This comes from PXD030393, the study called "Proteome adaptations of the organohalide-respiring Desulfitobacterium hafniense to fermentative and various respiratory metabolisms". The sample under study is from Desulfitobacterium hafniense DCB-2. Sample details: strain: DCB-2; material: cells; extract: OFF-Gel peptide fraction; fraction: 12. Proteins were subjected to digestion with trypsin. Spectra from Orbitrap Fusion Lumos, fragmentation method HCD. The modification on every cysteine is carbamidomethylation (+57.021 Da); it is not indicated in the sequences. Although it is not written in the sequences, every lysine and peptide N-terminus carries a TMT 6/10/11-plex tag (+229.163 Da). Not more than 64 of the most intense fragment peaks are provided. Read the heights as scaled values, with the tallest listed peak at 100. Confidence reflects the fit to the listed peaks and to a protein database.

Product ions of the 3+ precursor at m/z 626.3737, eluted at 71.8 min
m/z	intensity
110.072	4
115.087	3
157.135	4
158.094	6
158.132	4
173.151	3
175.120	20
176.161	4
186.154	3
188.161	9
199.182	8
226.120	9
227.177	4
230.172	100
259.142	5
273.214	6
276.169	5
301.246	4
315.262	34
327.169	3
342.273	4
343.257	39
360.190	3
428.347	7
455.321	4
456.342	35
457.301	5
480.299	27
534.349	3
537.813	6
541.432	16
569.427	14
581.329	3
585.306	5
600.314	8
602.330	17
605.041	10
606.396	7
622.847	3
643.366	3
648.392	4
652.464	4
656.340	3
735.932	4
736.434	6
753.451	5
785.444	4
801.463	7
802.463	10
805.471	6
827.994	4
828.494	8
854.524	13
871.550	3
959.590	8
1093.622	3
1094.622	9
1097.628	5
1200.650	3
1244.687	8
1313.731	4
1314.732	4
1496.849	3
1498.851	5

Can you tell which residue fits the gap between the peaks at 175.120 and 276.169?
They sit 101.049 apart, and that matches threonine (T) (residue mass 101.048).

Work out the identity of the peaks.
175.12: y1, 276.17: y2, 602.33: y5, 959.59: y6, 480.30: y6^2+, 537.81: y7^2+, 581.33: y8^2+, 343.26: b1, 456.34: b2, 569.43: b3, 158.09: y1-NH3, 259.14: y2-NH3, 360.19: y3-NH3, 585.31: y5-NH3, 1244.69: y9-CH4SO, 652.46: b4-CH4SO, 854.52: b6-CH4SO, 315.26: a1, 428.35: a2, 541.43: a3, 605.04: prec-CH4SO^3+, 199.18: int. LI-CO, 226.12: int. PQ, 227.18: int. LI, 327.17: int. PQT, 455.32: int. KP, 230.17: intact tag

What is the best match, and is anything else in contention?
ILIM[Oxidation]SDKPQTTR (high, 99%)

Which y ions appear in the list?
y1, y2, y5, y6, y7 and y8.

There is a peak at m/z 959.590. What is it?
m/z 959.590 represents y6, namely the last 6 residues (KPQTTR), charge 1+.

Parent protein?
GTPase Era (era, B8FUL0), residues 37 to 48.

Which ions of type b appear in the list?
b1, b2 and b3.